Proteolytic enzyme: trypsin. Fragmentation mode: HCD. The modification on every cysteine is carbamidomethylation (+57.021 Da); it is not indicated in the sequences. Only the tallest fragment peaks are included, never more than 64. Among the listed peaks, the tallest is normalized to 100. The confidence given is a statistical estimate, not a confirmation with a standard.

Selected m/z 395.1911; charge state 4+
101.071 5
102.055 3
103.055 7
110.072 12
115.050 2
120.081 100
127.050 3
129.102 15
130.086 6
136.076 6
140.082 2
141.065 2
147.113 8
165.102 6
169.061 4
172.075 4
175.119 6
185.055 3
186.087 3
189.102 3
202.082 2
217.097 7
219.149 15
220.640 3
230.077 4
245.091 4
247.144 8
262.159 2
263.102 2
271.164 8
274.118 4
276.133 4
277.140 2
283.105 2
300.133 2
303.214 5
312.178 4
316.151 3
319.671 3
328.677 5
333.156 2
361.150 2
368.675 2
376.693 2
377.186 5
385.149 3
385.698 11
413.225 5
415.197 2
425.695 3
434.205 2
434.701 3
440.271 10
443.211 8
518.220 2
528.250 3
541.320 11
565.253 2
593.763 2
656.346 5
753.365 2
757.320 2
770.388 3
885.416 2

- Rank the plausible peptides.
  1) VFQGNFDNDTHRK (near certain)

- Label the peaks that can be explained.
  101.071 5 Imm-Q
102.055 3 unknown
103.055 7 unknown
110.072 12 Imm-H
115.050 2 unknown
120.081 100 Imm-F
127.050 3 unknown
129.102 15 y_1-18
130.086 6 y_1-17
136.076 6 unknown
140.082 2 unknown
141.065 2 unknown
147.113 8 y_1
165.102 6 unknown
169.061 4 unknown
172.075 4 unknown
175.119 6 unknown
185.055 3 unknown
186.087 3 internal QG
189.102 3 unknown
202.082 2 internal DN-28
217.097 7 unknown
219.149 15 a_2
220.640 3 y_3^2+
230.077 4 internal DN
245.091 4 unknown
247.144 8 b_2
262.159 2 y_4-18^2+
263.102 2 internal FD
271.164 8 y_4^2+
274.118 4 unknown
276.133 4 internal FQ
277.140 2 unknown
283.105 2 unknown
300.133 2 internal QGN
303.214 5 y_2
312.178 4 unknown
316.151 3 unknown
319.671 3 y_5-18^2+
328.677 5 y_5^2+
333.156 2 internal FQG
361.150 2 unknown
368.675 2 unknown
376.693 2 y_6-18^2+
377.186 5 y_6-17^2+
385.149 3 unknown
385.698 11 y_6^2+
413.225 5 unknown
415.197 2 b_4-17
425.695 3 unknown
434.205 2 y_7-18^2+
434.701 3 y_7-17^2+
440.271 10 y_3
443.211 8 y_7^2+
518.220 2 unknown
528.250 3 unknown
541.320 11 y_4
565.253 2 y_9-17^2+
593.763 2 y_10-17^2+
656.346 5 y_5
753.365 2 y_6-17
757.320 2 unknown
770.388 3 y_6
885.416 2 y_7

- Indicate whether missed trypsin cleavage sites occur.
  1, located after R12.

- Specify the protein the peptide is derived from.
  EGF-like repeat and discoidin I-like domain-containing protein 3 (EDIL3, O43854, Homo sapiens), residues 432 to 444; it is shared, with other genes numbering 1.